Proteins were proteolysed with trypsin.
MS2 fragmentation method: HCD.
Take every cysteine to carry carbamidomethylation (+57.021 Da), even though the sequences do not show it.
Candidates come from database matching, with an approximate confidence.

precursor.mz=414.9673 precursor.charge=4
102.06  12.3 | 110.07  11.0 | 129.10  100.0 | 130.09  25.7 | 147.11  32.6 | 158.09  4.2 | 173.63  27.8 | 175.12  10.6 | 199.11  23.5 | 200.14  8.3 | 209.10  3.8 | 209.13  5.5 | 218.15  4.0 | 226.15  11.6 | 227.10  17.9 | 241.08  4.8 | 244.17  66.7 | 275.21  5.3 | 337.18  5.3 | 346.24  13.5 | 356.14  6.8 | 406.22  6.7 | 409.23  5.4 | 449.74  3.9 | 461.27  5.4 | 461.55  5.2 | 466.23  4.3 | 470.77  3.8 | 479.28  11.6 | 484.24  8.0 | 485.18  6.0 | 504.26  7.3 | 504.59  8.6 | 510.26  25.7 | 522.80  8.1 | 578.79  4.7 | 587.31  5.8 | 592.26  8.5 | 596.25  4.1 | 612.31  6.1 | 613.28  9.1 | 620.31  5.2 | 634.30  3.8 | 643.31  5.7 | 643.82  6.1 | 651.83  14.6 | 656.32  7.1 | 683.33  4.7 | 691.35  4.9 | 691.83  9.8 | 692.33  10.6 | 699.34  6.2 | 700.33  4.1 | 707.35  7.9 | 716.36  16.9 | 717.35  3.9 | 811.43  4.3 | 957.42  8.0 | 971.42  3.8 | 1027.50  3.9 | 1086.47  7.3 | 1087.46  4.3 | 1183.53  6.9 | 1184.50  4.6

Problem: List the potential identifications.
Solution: KPEEESPRKDDAKK - 0.99

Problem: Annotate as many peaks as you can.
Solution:
129.10: y(1)-H2O+
147.11: y(1)+
173.63: y(3)++
130.09: y(1)-NH3+
510.26: y(13)+++
199.11: internal PE-CO
227.10: internal PE
716.36: y(12)++
651.83: y(11)++
346.24: y(3)+
102.06: immonium E
226.15: b(2)+
479.28: y(8)++
692.33: b(12)++ M+1
691.83: b(12)++
613.28: b(5)+
504.59: b(13)+++ M+1
200.14: internal AK
522.80: y(9)++
484.24: b(4)+
707.35: y(12)-H2O++
504.26: b(13)+++
656.32: b(11)++
356.14: internal PEE
612.31: internal PRKDD
587.31: y(10)++
209.13: b(2)-NH3+
461.27: y(4)+
337.18: b(3)-H2O+
275.21: y(2)+
461.55: b(12)+++
466.23: b(4)-H2O+
596.25: b(5)-NH3+
470.77: y(8)-NH3++

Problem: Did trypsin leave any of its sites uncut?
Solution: Uncut after R8, K9 and K13; total 3.

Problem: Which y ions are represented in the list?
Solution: y1, y2, y3, y4, y8, y9, y10, y11, y12 and y13.